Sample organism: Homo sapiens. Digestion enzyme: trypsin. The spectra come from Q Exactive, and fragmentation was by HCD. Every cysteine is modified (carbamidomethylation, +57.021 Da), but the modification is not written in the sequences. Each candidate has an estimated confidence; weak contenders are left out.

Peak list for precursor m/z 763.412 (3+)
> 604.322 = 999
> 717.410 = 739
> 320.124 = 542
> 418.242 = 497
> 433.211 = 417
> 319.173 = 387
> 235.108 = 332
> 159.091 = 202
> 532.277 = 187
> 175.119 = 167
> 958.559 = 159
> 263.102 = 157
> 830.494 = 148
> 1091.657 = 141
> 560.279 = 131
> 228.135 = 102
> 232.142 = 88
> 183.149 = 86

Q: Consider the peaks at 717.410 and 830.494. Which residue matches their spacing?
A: A gap of 113.084 fits leucine or isoleucine (L/I), residue mass 113.084.

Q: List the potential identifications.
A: DFGLVQPLVTMEQLLWVSGR, probability 99%

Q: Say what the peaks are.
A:
- immonium W, 159.091
- y1, 175.119
- VQ internal, 228.135
- y2, 232.142
- a2, 235.108
- b2, 263.102
- y3, 319.173
- b3, 320.124
- y4, 418.242
- b4, 433.211
- b5, 532.277
- y5, 604.322
- y6, 717.410
- y7, 830.494
- y8, 958.559

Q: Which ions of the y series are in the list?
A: y1, y2, y3, y4, y5, y6, y7 and y8.

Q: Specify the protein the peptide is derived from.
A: Sialidase-1 (NEU1, Q99519), residues 50 to 69.

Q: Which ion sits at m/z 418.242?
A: The signal at m/z 418.242 corresponds to y4, namely the last 4 residues (VSGR), charge 1+.